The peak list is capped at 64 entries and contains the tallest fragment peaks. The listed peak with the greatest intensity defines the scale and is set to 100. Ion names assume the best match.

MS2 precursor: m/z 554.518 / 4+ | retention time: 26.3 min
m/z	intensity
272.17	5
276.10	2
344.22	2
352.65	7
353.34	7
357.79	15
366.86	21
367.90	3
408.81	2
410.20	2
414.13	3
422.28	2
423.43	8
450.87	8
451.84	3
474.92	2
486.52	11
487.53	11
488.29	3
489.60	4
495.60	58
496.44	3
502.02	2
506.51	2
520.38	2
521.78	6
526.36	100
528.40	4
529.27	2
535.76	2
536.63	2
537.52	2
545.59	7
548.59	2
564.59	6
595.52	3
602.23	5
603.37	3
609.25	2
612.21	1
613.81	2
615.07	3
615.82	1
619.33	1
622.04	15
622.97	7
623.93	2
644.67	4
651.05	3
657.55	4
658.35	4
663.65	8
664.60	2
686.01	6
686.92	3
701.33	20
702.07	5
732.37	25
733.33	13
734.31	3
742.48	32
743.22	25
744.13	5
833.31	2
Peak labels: 602.23 is y6 | 450.87 is y9 2+ | 486.52 is y10 2+ | 622.04 is y13 2+ | 686.01 is y15 2+ | 742.48 is y16 2+ | 495.60 is y16 3+ | 663.65 is y21 3+ | 701.33 is y22 3+ | 732.37 is b8 | 366.86 is b8 2+ | 658.35 is b15 2+ | 743.22 is b17 2+ | 603.37 is y6 isotope | 733.33 is b8 isotope
Putative IDs: {"GGP(+15.99)GSRGFP(+15.99)GADGVAGP(+15.99)KGPSGER": 0.75, "another sequence or form": 0.25}

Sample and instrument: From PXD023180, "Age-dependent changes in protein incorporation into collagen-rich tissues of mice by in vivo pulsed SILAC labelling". The sample originates from Mus musculus. Sample details: treatment: pulsed SILAC heavy lysine diet. Enzyme used for proteolysis: trypsin. Fragmentation type: CID. The fragment scans are low resolution (about ±0.5 m/z).